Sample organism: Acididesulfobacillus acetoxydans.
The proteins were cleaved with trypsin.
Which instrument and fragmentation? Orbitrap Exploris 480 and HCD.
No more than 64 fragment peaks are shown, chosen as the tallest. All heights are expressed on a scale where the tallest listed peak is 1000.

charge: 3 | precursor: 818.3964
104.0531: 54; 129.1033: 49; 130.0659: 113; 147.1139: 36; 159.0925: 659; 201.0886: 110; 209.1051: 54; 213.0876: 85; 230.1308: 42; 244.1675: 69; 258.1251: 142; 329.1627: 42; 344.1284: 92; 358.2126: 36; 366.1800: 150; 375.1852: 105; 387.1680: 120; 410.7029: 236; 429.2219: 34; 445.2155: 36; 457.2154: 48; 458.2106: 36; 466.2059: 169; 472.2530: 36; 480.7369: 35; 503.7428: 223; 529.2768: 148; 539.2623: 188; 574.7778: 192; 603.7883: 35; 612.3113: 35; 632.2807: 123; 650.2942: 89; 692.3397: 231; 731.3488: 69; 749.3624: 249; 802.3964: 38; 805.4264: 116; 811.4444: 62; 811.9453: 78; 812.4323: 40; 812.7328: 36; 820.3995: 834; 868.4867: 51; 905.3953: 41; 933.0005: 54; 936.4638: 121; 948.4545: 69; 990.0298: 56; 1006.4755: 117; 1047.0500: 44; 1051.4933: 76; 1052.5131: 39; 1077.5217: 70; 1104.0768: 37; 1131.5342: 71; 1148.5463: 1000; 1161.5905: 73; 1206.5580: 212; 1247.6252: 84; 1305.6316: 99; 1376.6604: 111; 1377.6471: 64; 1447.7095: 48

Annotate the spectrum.
Imm-M: 104.0531
y1-H2O: 129.1033
y1: 147.1139
Imm-W: 159.0925
internal-AE: 201.0886
b2: 209.1051
internal-DP: 213.0876
internal-AW-CO: 230.1308
y2: 244.1675
internal-AW: 258.1251
internal-AWA: 329.1627
internal-PDM: 344.1284
y3: 358.2126
b8-H2O²⁺: 366.1800
b8²⁺: 375.1852
internal-WAE: 387.1680
b9²⁺: 410.7029
internal-PDML: 457.2154
b5: 466.2059
y4: 472.2530
b10²⁺: 503.7428
y5: 529.2768
b11²⁺: 539.2623
y10²⁺: 574.7778
b12²⁺: 603.7883
b7-H2O: 632.2807
b7: 650.2942
y6: 692.3397
b8-H2O: 731.3488
b8: 749.3624
b9-H2O: 802.3964
y7: 805.4264
b9: 820.3995
y8: 936.4638
b10: 1006.4755
y9: 1051.4933
b11: 1077.5217
y10-NH3: 1131.5342
y10: 1148.5463
b12: 1206.5580
y11: 1247.6252
b13: 1305.6316
y12: 1376.6604
y13: 1447.7095

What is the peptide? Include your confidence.
HAAADPSVAWAEVPDMLYGNNPK (prob. 0.99)

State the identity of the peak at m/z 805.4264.
At m/z 805.4264 the ion is y7, which denotes the last 7 residues (LYGNNPK), charge 1+.

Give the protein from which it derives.
Amidohydrolase family (DEACI_0295, A0A8S0VYG4), residues 331 to 353.

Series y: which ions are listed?
y1, y2, y3, y4, y5, y6, y7, y8, y9, y10, y11, y12 and y13.

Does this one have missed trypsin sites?
The peptide contains none.